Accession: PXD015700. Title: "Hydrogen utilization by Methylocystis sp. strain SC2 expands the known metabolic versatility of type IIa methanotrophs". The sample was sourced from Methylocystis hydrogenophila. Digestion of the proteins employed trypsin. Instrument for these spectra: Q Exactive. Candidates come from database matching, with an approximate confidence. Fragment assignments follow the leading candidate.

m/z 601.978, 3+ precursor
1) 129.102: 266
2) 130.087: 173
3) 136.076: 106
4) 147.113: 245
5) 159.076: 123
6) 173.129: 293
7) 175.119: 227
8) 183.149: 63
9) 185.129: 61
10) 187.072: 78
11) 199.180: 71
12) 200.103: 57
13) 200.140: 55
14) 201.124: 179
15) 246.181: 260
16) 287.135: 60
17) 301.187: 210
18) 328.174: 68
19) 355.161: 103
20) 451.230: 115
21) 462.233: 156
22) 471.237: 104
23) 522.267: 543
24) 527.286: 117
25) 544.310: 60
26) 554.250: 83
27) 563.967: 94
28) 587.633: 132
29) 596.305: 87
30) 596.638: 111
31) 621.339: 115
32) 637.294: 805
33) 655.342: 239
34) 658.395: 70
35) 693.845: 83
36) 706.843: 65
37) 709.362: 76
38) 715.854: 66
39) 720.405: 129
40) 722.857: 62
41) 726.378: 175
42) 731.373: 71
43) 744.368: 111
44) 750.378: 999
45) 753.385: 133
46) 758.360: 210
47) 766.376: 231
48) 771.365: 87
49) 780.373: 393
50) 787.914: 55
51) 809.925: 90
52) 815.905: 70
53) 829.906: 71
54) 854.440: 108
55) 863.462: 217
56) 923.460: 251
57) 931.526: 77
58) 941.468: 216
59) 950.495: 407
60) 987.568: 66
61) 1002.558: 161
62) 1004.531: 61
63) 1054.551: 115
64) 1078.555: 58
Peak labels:
mz,ion
175.119,y1
451.230,y3
522.267,y4
637.294,y5
750.378,y6
863.462,y7
950.495,y8
1078.555,y9
200.140,b2
301.187,b3
527.286,b5
655.342,b6
328.174,b6^2
726.378,b7
854.440,b8
941.468,b9
471.237,b9^2
1054.551,b10
287.135,y2-17
829.906,y15-17^2
923.460,b9-18
462.233,b9-18^2
596.305,prec-17^3
159.076,internal-DA-28
173.129,internal-SI-28
187.072,internal-DA
200.103,internal-QA
201.124,internal-SI
355.161,internal-PEQ
596.638,prec-17^3+i
Leading candidate: KATPEQAQSIIDAFER
Match confidence: near certain
Modifications: none | Formula: C78H126N22O27 | Calculated monoisotopic mass: 1802.9163 Da | Backbone bonds with an ion: 12 of 15 | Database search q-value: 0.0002 | Precursor neutral mass: 1802.912 Da